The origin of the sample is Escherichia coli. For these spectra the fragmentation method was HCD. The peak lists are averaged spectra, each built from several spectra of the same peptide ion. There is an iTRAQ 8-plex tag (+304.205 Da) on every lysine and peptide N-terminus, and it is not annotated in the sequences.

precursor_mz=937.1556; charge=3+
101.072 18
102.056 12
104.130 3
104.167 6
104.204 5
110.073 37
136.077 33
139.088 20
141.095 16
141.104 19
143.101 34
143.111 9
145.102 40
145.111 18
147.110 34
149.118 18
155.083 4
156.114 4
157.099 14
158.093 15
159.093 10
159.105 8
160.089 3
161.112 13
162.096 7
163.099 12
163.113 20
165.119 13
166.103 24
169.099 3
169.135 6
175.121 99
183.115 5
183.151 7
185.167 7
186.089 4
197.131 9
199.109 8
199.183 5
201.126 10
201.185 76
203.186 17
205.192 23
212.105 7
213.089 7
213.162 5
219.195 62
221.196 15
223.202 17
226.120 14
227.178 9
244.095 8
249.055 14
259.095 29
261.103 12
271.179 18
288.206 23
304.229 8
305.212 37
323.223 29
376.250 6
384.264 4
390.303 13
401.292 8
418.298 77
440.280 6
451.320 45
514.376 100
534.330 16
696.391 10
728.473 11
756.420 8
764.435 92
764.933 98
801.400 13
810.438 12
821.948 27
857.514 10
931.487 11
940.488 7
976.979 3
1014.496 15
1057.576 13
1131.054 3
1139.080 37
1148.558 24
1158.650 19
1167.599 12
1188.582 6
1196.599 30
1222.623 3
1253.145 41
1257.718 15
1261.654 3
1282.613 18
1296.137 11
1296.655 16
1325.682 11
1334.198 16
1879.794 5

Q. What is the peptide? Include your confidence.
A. IDYNEIDDNRVTAEEVDILLR
P(correct): 99%

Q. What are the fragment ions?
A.
y1	175.121
y2	288.206
y3	401.292
y4	514.376
y6	728.473
y7	857.514
y10	1158.650
y11	1257.718
y13++	764.435
y14++	821.948
y19++	1139.080
y20++	1196.599
b1	418.298
b3	696.391
b4	810.438
b7	1167.599
b8	1282.613
b14++	976.979
b17++	1148.558
b19++	1261.654
y1-NH3	158.093
y2-NH3	271.179
y3-NH3	384.264
b19-NH3++	1253.145
a1	390.303
precursor-NH3+++	931.487
int VT-H2O	183.115
int IL-CO	199.183
int VT	201.126
int IL	227.178
int NE	244.095
int EE	259.095
imm E	102.056
imm Y	136.077
intact tag	305.212
y13++ isotope	764.933

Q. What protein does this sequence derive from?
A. Anaerobic glycerol-3-phosphate dehydrogenase subunit A (glpA, P0A9C0), residues 273 to 293.

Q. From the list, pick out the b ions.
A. b1, b3, b4, b7, b8, b14, b17 and b19.

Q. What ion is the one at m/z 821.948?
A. That peak, m/z 821.948, is y14++: the last 14 residues (DNRVTAEEVDILLR), charge 2+.

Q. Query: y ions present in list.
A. y1, y2, y3, y4, y6, y7, y10, y11, y13, y14, y19 and y20.